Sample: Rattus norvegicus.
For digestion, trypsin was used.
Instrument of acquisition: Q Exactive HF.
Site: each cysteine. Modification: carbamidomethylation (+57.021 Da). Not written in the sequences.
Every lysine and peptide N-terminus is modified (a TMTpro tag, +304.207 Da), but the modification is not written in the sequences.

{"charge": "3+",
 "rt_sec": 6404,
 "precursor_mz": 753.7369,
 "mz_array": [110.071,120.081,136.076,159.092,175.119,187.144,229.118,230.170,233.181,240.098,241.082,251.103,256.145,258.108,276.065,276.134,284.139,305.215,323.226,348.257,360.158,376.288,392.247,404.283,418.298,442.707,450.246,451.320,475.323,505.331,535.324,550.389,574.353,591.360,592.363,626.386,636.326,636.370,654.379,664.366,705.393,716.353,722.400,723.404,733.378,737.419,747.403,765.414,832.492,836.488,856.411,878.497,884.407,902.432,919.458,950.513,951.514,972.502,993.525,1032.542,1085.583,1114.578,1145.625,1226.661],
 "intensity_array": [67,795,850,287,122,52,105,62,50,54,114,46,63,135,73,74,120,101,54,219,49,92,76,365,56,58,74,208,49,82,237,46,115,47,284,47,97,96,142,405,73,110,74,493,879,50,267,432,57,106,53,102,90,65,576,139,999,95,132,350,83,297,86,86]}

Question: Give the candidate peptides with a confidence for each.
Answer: SLSMIDYLIWPWFQR
Match confidence: almost certain, 99%
Competing matches: none close

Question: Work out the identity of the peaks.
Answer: 175.12: y1; 450.25: y3; 636.33: y4; 733.38: y5; 919.46: y6; 1032.54: y7; 1145.63: y8; 392.25: b1; 505.33: b2; 592.36: b3; 723.40: b4; 836.49: b5; 951.51: b6; 1114.58: b7; 716.35: y5-NH3; 902.43: y6-NH3; 574.35: b3-H2O; 705.39: b4-H2O; 229.12: ID internal; 256.15: WP-CO internal; 276.13: FQ internal; 284.14: WP internal; 360.16: MID internal; 120.08: Imm-F; 136.08: Imm-Y; 159.09: Imm-W; 305.22: whole tag

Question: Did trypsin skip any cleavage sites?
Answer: The peptide contains none.

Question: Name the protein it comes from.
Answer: Glutathione S-transferase omega-1 (Gsto1, Q9Z339), residues 169 to 183.